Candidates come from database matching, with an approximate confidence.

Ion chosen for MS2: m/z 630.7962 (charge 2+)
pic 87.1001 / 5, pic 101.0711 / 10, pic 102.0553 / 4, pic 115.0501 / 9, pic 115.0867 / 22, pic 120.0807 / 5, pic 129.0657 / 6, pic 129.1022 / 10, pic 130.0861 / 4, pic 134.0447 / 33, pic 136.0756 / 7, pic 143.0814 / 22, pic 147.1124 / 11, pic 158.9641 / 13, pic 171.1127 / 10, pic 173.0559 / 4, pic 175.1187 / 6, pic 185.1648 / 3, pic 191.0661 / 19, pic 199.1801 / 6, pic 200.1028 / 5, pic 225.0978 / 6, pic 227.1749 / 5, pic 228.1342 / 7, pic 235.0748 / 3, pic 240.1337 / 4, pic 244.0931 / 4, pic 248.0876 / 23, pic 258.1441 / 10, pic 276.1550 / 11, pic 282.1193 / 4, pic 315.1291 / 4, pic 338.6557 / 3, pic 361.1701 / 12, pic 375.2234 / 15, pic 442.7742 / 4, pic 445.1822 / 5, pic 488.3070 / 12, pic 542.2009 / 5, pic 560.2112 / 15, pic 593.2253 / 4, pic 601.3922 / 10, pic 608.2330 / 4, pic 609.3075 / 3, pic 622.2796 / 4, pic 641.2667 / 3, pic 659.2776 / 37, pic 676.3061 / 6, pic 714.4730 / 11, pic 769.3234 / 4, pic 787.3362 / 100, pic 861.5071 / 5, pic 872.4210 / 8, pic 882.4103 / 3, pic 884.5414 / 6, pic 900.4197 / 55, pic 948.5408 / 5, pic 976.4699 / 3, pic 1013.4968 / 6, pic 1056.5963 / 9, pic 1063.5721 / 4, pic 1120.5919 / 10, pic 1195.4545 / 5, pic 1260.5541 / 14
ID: SHGYDVQIIGGD
Estimated confidence: 0.99
Could also be: none found
Modified residues: none; Chemical formula: C54H81N15O20; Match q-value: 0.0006; Measured neutral mass: 1259.578 Da; Order taken from the database: S1-H2
Peak assignments: 101.0711 -> Q immonium, 115.0501 -> GG internal, 134.0447 -> y1, 136.0756 -> Y immonium, 171.1127 -> IG internal, 173.0559 -> y2-H2O, 191.0661 -> y2, 199.1801 -> II-CO internal, 225.0978 -> b2, 227.1749 -> II internal, 228.1342 -> VQ internal, 248.0876 -> y3, 282.1193 -> b3, 361.1701 -> y4, 445.1822 -> b4, 542.2009 -> b5-H2O, 560.2112 -> b5, 622.2796 -> precursor-NH3++, 641.2667 -> b6-H2O, 659.2776 -> b6, 769.3234 -> b7-H2O, 787.3362 -> b7, 872.4210 -> a8, 882.4103 -> b8-H2O, 900.4197 -> b8, 1013.4968 -> b9

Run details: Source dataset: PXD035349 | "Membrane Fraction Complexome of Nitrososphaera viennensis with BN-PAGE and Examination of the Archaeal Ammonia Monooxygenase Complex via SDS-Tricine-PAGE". Sample organism: Nitrososphaera viennensis EN76. Sample details: strain: EN76; material: membrane fraction; medium: freshwater medium with ammonium chloride and pyruvate; setting: continuous bioreactor culture; extract: n-dodecyl-beta-D-maltoside solubilised membrane proteins, gel bands. Peptides were produced with trypsin as the protease. What were the spectra measured on? Q Exactive HF. Fragments with a clear isotope pattern were recalculated as singly charged ions.